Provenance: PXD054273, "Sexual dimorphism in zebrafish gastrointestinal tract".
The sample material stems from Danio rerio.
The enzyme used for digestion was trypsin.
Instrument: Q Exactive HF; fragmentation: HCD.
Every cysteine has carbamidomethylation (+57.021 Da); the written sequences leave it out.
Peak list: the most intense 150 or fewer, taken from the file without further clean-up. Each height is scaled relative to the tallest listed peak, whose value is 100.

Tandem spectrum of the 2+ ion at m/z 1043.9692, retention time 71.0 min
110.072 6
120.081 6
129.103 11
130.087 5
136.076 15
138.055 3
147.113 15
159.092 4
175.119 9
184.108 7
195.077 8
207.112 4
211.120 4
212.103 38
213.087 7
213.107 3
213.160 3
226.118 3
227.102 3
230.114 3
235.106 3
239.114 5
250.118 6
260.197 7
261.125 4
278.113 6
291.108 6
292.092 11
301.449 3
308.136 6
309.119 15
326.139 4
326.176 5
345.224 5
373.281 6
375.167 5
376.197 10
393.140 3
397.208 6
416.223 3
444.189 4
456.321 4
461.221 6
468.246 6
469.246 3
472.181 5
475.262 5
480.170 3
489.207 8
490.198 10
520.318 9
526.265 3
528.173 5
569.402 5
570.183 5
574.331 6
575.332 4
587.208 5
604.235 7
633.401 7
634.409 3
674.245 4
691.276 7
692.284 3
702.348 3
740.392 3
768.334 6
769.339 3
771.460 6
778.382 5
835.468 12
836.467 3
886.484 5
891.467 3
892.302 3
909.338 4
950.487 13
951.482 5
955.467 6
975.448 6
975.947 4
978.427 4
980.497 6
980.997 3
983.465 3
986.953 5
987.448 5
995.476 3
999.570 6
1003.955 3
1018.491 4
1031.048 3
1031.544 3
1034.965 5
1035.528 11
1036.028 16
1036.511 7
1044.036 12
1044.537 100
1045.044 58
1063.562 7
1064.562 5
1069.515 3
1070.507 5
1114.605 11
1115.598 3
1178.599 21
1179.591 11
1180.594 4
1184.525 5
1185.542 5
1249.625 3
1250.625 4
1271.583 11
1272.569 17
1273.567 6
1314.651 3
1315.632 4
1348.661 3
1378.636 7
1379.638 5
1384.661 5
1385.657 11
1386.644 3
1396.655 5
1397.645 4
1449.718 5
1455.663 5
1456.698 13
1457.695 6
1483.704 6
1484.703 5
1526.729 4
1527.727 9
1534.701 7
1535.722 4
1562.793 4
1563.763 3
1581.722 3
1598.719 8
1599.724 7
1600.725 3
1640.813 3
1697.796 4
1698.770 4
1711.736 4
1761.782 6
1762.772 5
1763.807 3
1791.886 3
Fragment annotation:
- 147.113: y(1)
- 260.197: y(2)
- 373.281: y(3)
- 520.318: y(4)
- 633.401: y(5)
- 835.468: y(7)
- 950.487: y(8)
- 1063.562: y(9)
- 1178.599: y(10)
- 1396.655: y(11)
- 1483.704: y(12)
- 1598.719: y(13)
- 1761.782: y(14)
- 986.953: y(16) 2+
- 212.103: b(2)
- 489.207: b(4)
- 604.235: b(5)
- 691.276: b(6)
- 909.338: b(7)
- 129.103: y(1)-H2O
- 130.087: y(1)-NH3
- 456.321: y(4)-CH4SO
- 569.402: y(5)-CH4SO
- 771.460: y(7)-CH4SO
- 886.484: y(8)-CH4SO
- 999.570: y(9)-CH4SO
- 1114.605: y(10)-CH4SO
- 1378.636: y(11)-H2O
- 1581.722: y(13)-NH3
- 1697.796: y(14)-CH4SO
- 978.427: y(16)-NH3 2+
- 195.077: b(2)-NH3
- 308.136: b(3)-H2O
- 309.119: b(3)-NH3
- 472.181: b(4)-NH3
- 587.208: b(5)-NH3
- 674.245: b(6)-NH3
- 892.302: b(7)-NH3
- 184.108: a(2)
- 1034.965: precursor-H2O 2+
- 250.118: int NY-CO
- 261.125: int IM(+15.99)
- 278.113: int NY
- 375.167: int PNY
- 393.140: int NYD
- 480.170: int NYDS
- 136.076: imm Y
- 159.092: imm W
- 213.107: b(2) iso1
- 634.409: y(5) iso1
- 692.284: b(6) iso1
- 836.467: y(7) iso1
- 987.448: y(16) 2+ iso1
- 1064.562: y(9) iso1
- 1115.598: y(10)-CH4SO iso1
- 1379.638: y(11)-H2O iso1
- 1484.703: y(12) iso1
- 1599.724: y(13) iso1
- 1600.725: y(13) iso2
- 1762.772: y(14) iso1
Peptide call: NPNYDSW(+31.99)DLDSDIM(+15.99)LIK, probability 90%
Mods: dioxidation on W7 and oxidation on M14; Error: +1.8 ppm; Explained intensity: 40%; Protein: trypsin (prss59.1, F1R894); Position in protein: 93-109; Protein's organism: Danio rerio; Precursor neutral mass: 2085.924 Da; Order taken from the database: S11-D12